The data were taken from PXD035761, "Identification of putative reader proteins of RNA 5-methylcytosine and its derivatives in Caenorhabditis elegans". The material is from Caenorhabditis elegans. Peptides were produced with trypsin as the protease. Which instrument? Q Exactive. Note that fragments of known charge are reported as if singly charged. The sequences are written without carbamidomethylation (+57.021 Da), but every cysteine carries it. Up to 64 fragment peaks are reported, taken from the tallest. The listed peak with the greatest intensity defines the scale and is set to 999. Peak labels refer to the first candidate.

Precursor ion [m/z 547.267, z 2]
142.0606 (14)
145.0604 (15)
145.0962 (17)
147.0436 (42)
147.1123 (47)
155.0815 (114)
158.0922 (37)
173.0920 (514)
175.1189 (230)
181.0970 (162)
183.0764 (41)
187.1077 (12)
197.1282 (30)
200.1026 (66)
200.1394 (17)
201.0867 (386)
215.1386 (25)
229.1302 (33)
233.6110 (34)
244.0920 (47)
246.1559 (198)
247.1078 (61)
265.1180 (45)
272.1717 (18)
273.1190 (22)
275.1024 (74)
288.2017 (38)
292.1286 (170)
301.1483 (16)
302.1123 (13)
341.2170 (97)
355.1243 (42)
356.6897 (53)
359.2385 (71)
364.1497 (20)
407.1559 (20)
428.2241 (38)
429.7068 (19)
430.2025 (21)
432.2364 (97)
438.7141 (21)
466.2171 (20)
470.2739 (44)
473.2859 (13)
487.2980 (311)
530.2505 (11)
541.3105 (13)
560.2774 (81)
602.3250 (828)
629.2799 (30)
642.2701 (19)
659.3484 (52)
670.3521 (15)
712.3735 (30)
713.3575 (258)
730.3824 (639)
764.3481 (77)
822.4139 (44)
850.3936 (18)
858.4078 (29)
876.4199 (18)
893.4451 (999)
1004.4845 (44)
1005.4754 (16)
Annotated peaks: 158.0922 y(1)-17, 173.0920 a(2), 175.1189 y(1), 183.0764 b(2)-18, 201.0867 b(2), 229.1302 y(2)-17, 244.0920 int QD, 246.1559 y(2), 292.1286 int YQ, 356.6897 y(6)-18^2+, 359.2385 y(3), 364.1497 b(3), 407.1559 int YQD, 438.7141 y(7)-17^2+, 470.2739 y(4)-17, 487.2980 y(4), 602.3250 y(5), 712.3735 y(6)-18, 713.3575 y(6)-17, 730.3824 y(6), 876.4199 y(7)-17, 893.4451 y(7), 1004.4845 y(8)-18
Call: AEYQDQLAR (0.99)
Modifications: none
Molecular formula: C46H72N14O17
Calculated mass: 1092.5200 Da
Source protein: ATPase family AAA domain-containing protein 3 (atad-3, Q20748)
Residues: 127-135
Organism: Caenorhabditis elegans
Precursor neutral mass: 1092.519 Da
Order not shown by the fragments: A1-E2